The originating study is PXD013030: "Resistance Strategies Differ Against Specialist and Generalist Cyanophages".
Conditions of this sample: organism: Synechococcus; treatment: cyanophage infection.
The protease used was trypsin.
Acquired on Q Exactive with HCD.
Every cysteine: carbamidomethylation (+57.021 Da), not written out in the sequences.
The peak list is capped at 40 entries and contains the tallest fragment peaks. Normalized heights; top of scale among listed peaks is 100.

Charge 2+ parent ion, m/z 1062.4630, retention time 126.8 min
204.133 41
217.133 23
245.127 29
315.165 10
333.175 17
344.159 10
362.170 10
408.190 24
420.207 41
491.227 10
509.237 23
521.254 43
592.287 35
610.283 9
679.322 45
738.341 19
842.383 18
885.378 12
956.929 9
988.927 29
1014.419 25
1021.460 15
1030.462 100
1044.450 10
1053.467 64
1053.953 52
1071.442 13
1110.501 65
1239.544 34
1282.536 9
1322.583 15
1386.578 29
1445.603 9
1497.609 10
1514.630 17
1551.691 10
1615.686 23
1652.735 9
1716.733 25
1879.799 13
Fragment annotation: [(204.133, "y2 +GK"), (333.175, "y3 +E"), (420.207, "y4 +S"), (521.254, "y5 +T"), (592.287, "y6 +A"), (679.322, "y7 +S"), (842.383, "y8 +Y"), (1110.501, "y11 +GPN"), (1239.544, "y12 +E"), (1386.578, "y13 +M[+15.9949]"), (1514.630, "y14 +Q"), (1615.686, "y15 +T"), (1716.733, "y16 +T"), (1879.799, "y17 +Y"), (988.927, "y18++ +P"), (245.127, "b2 +FP"), (408.190, "b3 +Y"), (509.237, "b4 +T"), (610.283, "b5 +T"), (738.341, "b6 +Q"), (885.378, "b7 +M[+15.9949]"), (1014.419, "b8 +E"), (1071.442, "b9 +G"), (1282.536, "b11 +PN"), (1445.603, "b12 +Y"), (315.165, "y3-H2O"), (1322.583, "y13-CH4SO"), (1497.609, "y14-NH3"), (1551.691, "y15-CH4SO"), (1652.735, "y16-CH4SO"), (956.929, "y18-CH4SO++"), (491.227, "b4-H2O"), (217.133, "a2"), (1030.462, "precursor-CH4SO++"), (1053.953, "precursor-NH3++"), (344.159, "internal-PYT-H2O"), (362.170, "internal-PYT")]
Proposed peptides:
1) FPYTTQM[+15.9949]EGPNYSATSEGK (prob. 0.99)
Molecular formula: C92H134N22O34S; Calculated monoisotopic mass: 2122.9154 Da; Error: -1.8 ppm; Intensity explained: 91%; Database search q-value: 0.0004; Order not fixed by the main ion series: P10-N11, G18-K19